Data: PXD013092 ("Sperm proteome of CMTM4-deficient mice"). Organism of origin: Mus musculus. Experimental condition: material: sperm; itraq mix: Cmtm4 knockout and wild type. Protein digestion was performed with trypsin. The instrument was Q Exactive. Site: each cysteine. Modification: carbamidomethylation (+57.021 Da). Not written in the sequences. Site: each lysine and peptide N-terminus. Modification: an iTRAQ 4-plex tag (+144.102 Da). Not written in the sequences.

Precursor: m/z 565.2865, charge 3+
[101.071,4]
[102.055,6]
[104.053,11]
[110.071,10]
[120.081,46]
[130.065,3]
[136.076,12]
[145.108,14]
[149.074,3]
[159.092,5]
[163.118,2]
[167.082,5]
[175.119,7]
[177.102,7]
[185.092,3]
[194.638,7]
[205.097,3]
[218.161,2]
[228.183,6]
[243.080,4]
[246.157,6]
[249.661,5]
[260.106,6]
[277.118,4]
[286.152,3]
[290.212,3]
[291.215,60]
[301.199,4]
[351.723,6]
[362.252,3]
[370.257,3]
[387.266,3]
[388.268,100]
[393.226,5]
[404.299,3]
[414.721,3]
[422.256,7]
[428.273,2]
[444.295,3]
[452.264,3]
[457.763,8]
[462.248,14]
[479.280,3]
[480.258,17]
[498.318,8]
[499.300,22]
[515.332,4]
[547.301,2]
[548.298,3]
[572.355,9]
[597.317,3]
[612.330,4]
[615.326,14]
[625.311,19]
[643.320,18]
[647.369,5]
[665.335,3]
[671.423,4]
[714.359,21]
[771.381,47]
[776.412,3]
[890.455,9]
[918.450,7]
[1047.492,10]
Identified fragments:
291.215 y1
388.268 y2
194.638 y2++
647.369 y4
776.412 y5
462.248 y6++
246.157 b1
393.226 b2
480.258 b3
643.320 b4
714.359 b5
771.381 b6
918.450 b7
1047.492 b8
370.257 y2-H2O
498.318 y3-H2O
499.300 y3-NH3
625.311 b4-H2O
218.161 a1
452.264 a3
615.326 a4
890.455 a7
177.102 GF-CO internal
205.097 GF internal
260.106 MQ internal
277.118 FE internal
101.071 imm(Q)
102.055 imm(E)
104.053 imm(M)
120.081 imm(F)
136.076 imm(Y)
145.108 whole tag
Proposed peptides:
1. TFSYAGFEMQPK - 99%
Modified residues: only the fixed ones
Calculated mass: 1692.8425 Da
Intensity explained: 79%
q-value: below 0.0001
Protein: T-complex protein 1 subunit eta (Cct7, P80313)
Location: 219-230
Species: Mus musculus
Observed mass: 1692.838 Da
Residues the ladder does not order: M9-Q10